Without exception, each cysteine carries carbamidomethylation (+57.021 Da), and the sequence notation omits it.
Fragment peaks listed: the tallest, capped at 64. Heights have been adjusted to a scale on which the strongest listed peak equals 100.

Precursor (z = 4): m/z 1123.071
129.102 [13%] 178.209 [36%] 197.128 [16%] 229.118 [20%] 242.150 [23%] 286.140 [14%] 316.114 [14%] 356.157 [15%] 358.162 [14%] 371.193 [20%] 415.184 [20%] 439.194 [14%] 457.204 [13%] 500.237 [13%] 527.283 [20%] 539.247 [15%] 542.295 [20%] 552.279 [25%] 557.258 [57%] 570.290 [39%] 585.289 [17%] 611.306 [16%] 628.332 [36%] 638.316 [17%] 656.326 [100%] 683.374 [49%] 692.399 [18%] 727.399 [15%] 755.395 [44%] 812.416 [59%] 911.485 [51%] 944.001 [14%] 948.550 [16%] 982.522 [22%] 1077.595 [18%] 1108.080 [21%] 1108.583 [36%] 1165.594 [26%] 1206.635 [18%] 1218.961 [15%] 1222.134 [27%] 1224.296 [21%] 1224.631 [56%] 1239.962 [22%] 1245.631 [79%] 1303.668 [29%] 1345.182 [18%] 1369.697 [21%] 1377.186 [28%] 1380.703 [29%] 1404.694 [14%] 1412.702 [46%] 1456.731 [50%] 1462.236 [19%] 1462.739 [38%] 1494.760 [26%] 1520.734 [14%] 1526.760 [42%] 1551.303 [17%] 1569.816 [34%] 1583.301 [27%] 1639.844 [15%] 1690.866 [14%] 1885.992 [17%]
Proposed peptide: AAVEEGVVPGGGSTLIEVAM(+15.99)YLDTIDTSKLSYEEKQGFEIVK
Chance of being right: 99%
Also possible: nothing close
Formula: C199H318N46O69S | Calculated monoisotopic mass: 4488.2509 Da | Observed mass: 4488.255 Da | Stretches of unproven order: A1-V3, P9-T14, T24-D26, T27-K29, K35-Q36, G37-K42
Ion assignments: y6 (692.399) | y8 (948.550) | y9 (1077.595) | y10 (1206.635) | y11 (1369.697) | y12 (1456.731) | y13 (1569.816) | y16 (1885.992) | y19^2 (1108.080) | y20^2 (1165.594) | y21^2 (1222.134) | y22^2 (1303.668) | y23^2 (1377.186) | y24^2 (1412.702) | y25^2 (1462.236) | y26^2 (1526.760) | y27^2 (1583.301) | y28^2 (1639.844) | y34^3 (1245.631) | b3 (242.150) | b4 (371.193) | b5 (500.237) | b6 (557.258) | b7 (656.326) | b8 (755.395) | y1-H2O (129.102) | y23-CH4SO^2 (1345.182) | y24-CH4SO^2 (1380.703) | y26-CH4SO^2 (1494.760) | y27-CH4SO^2 (1551.303) | b6-H2O (539.247) | b7-H2O (638.316) | a7 (628.332) | a8 (727.399) | internal-VP (197.128) | internal-VE (229.118) | internal-EGV (286.140) | internal-EEG (316.114) | internal-PGGGS (356.157) | internal-VEE (358.162) | internal-VEEG (415.184) | internal-PGGGST (457.204) | y19^2 isotope (1108.583) | y25^2 isotope (1462.739)

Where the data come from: Derived from Borreliella burgdorferi. Experimental condition: run type: fraction series; strain: B31-5A4; extract: total proteome, high pH reversed-phase fractionation; fraction: fraction 5.